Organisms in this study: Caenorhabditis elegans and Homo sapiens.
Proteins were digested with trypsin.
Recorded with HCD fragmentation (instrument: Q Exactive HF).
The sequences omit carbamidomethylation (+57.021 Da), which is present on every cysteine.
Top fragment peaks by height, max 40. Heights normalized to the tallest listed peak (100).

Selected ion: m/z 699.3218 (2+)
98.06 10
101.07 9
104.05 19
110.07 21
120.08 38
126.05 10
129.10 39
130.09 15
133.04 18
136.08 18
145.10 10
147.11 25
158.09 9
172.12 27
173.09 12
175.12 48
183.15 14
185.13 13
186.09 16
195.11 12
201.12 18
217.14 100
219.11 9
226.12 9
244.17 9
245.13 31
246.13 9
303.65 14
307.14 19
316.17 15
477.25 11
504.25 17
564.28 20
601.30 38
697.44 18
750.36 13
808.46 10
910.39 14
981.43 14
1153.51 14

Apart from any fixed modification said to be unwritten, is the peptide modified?
No, there is none to report.

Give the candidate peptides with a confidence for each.
MLATACWSGLCK
Probability: 0.99

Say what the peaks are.
104.05 immonium M | 129.10 y1-H2O | 130.09 y1-NH3 | 133.04 immonium C(cam) | 147.11 y1 | 217.14 a2 | 245.13 b2 | 307.14 y2 | 316.17 b3 | 477.25 y4 | 564.28 y5 | 750.36 y6 | 910.39 y7 | 981.43 y8 | 1153.51 y10